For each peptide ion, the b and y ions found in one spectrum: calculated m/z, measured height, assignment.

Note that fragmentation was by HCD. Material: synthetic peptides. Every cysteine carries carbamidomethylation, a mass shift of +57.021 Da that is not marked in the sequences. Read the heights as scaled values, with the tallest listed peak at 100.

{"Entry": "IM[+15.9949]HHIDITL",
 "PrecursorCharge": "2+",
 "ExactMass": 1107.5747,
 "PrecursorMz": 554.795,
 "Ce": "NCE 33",
 "data": {"132.102": [22, "y1+"], "233.150": [49, "y2+"], "261.127": [3, "b2+"], "268.126": [2, "b4++"], "324.668": [3, "b5++"], "382.181": [100, "b6++"], "398.186": [6, "b3+"], "438.723": [16, "b7++"], "489.247": [10, "b8++"], "535.245": [23, "b4+"], "648.329": [16, "b5+"], "763.356": [66, "b6+"], "848.462": [14, "y7+"], "876.440": [25, "b7+"], "977.487": [5, "b8+"]}}

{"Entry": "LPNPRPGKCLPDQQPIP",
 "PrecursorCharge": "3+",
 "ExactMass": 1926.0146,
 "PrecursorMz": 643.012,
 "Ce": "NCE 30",
 "data": {"116.071": [67, "y1+"], "211.144": [12, "b2+"], "325.187": [7, "b3+"], "326.207": [9, "y3+"], "578.341": [4, "b5+"], "673.356": [4, "b12++"], "737.385": [10, "b13++"], "801.414": [100, "b14++"], "801.925": [88, "y14++"], "849.941": [19, "b15++"], "906.483": [35, "b16++"], "907.473": [27, "y16++"], "907.488": [27, "y8+"], "1133.625": [5, "b10+"]}}

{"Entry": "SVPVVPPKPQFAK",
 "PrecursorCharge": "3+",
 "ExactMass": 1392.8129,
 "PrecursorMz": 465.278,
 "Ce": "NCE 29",
 "data": {"147.113": [4, "y1+"], "183.113": [1, "y3++"], "187.108": [18, "b2+"], "218.150": [2, "y2+"], "295.668": [6, "y5++"], "359.716": [1, "y6++"], "365.218": [2, "y3+"], "408.242": [6, "y7++"], "456.769": [100, "y8++"], "493.277": [1, "y4+"], "506.303": [30, "y9++"], "555.837": [2, "y10++"], "590.330": [21, "y5+"], "604.364": [38, "y11++"], "718.425": [2, "y6+"], "815.477": [20, "y7+"], "912.530": [55, "y8+"], "1011.599": [7, "y9+"], "1110.667": [1, "y10+"]}}

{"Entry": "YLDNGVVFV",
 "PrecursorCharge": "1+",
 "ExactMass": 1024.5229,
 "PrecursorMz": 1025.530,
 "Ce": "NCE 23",
 "data": {"277.155": [4, "b2+"], "392.182": [9, "b3+"], "506.225": [10, "b4+"], "563.246": [15, "b5+"], "662.314": [81, "b6+"], "749.383": [6, "y7+"], "761.383": [100, "b7+"], "908.451": [49, "b8+"]}}

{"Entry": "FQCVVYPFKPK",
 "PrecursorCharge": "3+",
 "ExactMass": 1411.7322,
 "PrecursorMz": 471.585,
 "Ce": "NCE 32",
 "data": {"147.113": [4, "y1+"], "244.166": [46, "y2+"], "276.134": [32, "b2+"], "308.694": [42, "y5++"], "372.261": [20, "y3+"], "390.226": [5, "y6++"], "436.165": [35, "b3+"], "489.295": [1, "y8++"], "519.329": [19, "y4+"], "535.233": [33, "b4+"], "569.310": [3, "y9++"], "616.382": [100, "y5+"], "633.339": [1, "y10++"], "634.302": [14, "b5+"], "779.445": [22, "y6+"], "797.365": [1, "b6+"], "878.513": [9, "y7+"], "977.582": [2, "y8+"]}}

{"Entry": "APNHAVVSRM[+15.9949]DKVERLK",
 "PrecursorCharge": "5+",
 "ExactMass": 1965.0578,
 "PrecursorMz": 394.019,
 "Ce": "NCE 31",
 "data": {"147.113": [100, "y1+"], "169.097": [25, "b2+"], "210.603": [12, "b4++"], "260.197": [8, "y2+"], "322.708": [15, "y5++"], "386.756": [12, "y6++"], "416.298": [13, "y3+"], "420.199": [27, "b4+"], "459.594": [14, "y11+++"], "492.617": [14, "y12+++"], "516.296": [16, "y13+++"], "540.274": [7, "b10++"], "545.341": [61, "y4+"], "561.982": [45, "y14+++"], "599.997": [17, "y15+++"], "639.353": [15, "y10++"], "644.409": [38, "y5+"], "688.888": [25, "y11++"], "738.422": [17, "y12++"], "772.504": [9, "y6+"], "773.940": [20, "y13++"]}}

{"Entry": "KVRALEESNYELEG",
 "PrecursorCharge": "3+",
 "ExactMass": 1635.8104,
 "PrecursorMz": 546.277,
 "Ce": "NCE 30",
 "data": {"205.082": [12, "y2+"], "318.166": [6, "y3+"], "384.272": [2, "b3+"], "413.743": [2, "b7++"], "455.309": [1, "b4+"], "457.259": [4, "b8++"], "514.280": [41, "b9++"], "568.393": [3, "b5+"], "595.812": [56, "b10++"], "660.333": [100, "b11++"], "697.436": [6, "b6+"], "716.875": [30, "b12++"], "781.396": [1, "b13++"], "826.478": [6, "b7+"], "913.510": [3, "b8+"], "1027.553": [11, "b9+"], "1190.616": [2, "b10+"], "1319.659": [4, "b11+"]}}

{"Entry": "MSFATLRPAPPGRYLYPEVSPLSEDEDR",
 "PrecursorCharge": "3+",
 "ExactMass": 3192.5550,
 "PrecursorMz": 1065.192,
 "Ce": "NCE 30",
 "data": {"175.119": [100, "y1+"], "290.146": [53, "y2+"], "419.188": [82, "y3+"], "534.215": [24, "y4+"], "686.815": [15, "y12++"], "691.872": [23, "b13++"], "807.418": [24, "b7+"], "829.945": [14, "b15++"], "911.477": [25, "b16++"], "960.427": [14, "y8+"], "975.508": [12, "b9+"], "1024.525": [28, "b18++"], "1047.459": [23, "y9+"], "1110.034": [16, "y19++"], "1117.575": [15, "b20++"], "1146.527": [17, "y10+"], "1194.079": [24, "y21++"], "1372.623": [39, "y12+"], "1388.194": [31, "b25++"], "1452.715": [11, "b26++"], "1510.229": [17, "b27++"]}}

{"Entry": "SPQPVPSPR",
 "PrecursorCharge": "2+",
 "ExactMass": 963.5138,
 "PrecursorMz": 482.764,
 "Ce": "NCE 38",
 "data": {"175.119": [13, "y1+"], "185.092": [16, "b2+"], "228.632": [6, "y4++"], "272.172": [7, "y2+"], "313.151": [5, "b3+"], "359.204": [3, "y3+"], "410.203": [1, "b4+"], "456.257": [35, "y4+"], "555.325": [7, "y5+"], "652.378": [100, "y6+"], "780.436": [10, "y7+"]}}

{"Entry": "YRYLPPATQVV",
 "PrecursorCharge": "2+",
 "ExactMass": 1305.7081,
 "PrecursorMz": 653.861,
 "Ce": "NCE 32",
 "data": {"118.086": [6, "y1+"], "217.155": [20, "y2+"], "320.172": [7, "b2+"], "347.190": [45, "b5++"], "395.716": [26, "b6++"], "431.235": [19, "b7++"], "481.758": [29, "b8++"], "483.235": [11, "b3+"], "545.788": [8, "b9++"], "595.322": [12, "b10++"], "596.319": [100, "b4+"], "614.351": [5, "y6+"], "693.372": [15, "b5+"], "711.404": [33, "y7+"], "861.462": [60, "b7+"], "962.509": [27, "b8+"], "1090.568": [61, "b9+"]}}

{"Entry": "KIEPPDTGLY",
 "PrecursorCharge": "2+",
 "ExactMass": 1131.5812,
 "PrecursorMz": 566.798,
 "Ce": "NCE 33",
 "data": {"182.081": [89, "y1+"], "242.186": [4, "b2+"], "295.165": [17, "y2+"], "340.684": [1, "b6++"], "371.229": [36, "b3+"], "391.208": [2, "b7++"], "419.719": [2, "b8++"], "453.234": [2, "y4+"], "468.282": [6, "b4+"], "476.261": [3, "b9++"], "565.334": [1, "b5+"], "665.314": [9, "y6+"], "680.361": [12, "b6+"], "762.367": [60, "y7+"], "781.409": [7, "b7+"], "838.430": [100, "b8+"], "951.515": [41, "b9+"]}}